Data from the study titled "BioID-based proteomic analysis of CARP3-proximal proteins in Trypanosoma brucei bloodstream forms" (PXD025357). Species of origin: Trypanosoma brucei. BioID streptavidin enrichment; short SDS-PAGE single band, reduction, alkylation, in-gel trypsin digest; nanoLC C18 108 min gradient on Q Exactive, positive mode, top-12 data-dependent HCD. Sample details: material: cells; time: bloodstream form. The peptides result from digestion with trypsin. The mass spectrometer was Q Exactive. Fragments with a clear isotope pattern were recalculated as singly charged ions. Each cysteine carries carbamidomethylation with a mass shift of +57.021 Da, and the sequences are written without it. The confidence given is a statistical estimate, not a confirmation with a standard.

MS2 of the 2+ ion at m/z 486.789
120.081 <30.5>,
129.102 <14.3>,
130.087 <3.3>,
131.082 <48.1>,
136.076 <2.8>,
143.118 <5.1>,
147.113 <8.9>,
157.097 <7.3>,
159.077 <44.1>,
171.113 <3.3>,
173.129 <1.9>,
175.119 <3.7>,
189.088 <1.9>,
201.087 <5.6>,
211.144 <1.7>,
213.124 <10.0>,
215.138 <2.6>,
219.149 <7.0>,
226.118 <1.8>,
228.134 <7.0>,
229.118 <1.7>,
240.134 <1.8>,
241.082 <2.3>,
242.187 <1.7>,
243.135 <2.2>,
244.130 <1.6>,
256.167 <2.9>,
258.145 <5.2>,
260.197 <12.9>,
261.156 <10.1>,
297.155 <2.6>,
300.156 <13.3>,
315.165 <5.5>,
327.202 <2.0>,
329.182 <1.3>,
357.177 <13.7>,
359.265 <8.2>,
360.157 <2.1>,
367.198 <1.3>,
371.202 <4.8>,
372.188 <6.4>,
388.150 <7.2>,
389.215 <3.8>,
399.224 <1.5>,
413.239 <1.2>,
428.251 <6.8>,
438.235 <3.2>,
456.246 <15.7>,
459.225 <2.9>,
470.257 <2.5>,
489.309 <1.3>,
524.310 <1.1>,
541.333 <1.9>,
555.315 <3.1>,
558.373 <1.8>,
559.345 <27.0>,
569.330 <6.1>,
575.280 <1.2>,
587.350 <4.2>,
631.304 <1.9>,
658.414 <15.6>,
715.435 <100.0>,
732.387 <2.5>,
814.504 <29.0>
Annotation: y7 715.435; a2 131.082; b2 159.077; y8 814.504; y5 559.345; y6 658.414; y1-H2O 129.102; int GVAE 357.177; int VAE 300.156; y2 260.197; y1 147.113; y3 359.265; int VG 157.097; int AVG 228.134; int AE 201.087; b4 315.165; b3 258.145; int AV-CO 143.118; y1-NH3 130.087; int AV 171.113; int VGV 256.167; b4-H2O 297.155; int AVGV 327.202; y5-H2O 541.333; b3-H2O 240.134; int EV 229.118; y2-H2O 242.187; int VAEV 399.224; int AEVL 413.239
First choice: SAVGVAEVLK
Confidence: 99%
Also possible: none
Monoisotopic mass: 971.5651 Da | Intensity explained: 71% | Bonds covered: 7 of 9 | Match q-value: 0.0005 | Measured neutral mass: 971.563 Da | Order not shown by the fragments: S1-A2, A6-E7